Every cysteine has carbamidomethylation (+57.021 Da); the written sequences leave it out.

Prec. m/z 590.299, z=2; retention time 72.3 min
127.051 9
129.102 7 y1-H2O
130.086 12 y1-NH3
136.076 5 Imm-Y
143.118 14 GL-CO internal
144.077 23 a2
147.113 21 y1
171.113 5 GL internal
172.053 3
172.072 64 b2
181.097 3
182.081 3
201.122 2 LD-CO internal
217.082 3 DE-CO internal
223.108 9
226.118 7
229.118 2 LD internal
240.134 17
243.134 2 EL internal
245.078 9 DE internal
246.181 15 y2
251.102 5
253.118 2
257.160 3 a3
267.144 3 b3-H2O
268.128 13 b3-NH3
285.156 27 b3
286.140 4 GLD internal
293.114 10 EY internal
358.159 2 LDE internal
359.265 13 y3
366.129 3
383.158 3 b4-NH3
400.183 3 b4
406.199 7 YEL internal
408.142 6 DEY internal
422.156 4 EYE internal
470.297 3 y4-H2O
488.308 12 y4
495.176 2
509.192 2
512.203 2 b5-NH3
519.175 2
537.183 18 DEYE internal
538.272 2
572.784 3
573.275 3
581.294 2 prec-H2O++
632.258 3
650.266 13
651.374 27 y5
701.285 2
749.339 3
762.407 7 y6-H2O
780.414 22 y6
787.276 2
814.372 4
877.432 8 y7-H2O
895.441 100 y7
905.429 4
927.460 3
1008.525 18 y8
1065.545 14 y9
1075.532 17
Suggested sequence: NGLDEYELVK
Posterior probability: 99%
Modified residues: none | Matched intensity: 80% | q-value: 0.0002 | Species: Ramazzottius varieornatus | Order not shown by the fragments: none

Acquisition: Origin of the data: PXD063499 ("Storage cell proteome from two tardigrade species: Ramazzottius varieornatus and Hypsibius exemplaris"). Species listed for the study: Ramazzottius varieornatus and Hypsibius exemplaris. Storage cells from 100 starved adults per replicate isolated in HBSS, filtered (35 µm), processed with iST kit (lysis, trypsin digestion); nanoLC C18 120 min gradient, Orbitrap Exploris 480 with FAIMS (CV -45/-60), DDA HCD. Sample conditions: material: storage cells; treatment: starved 48 h. Protease: trypsin. Mass spectrometer: Orbitrap Exploris 480. Fragmentation method: HCD.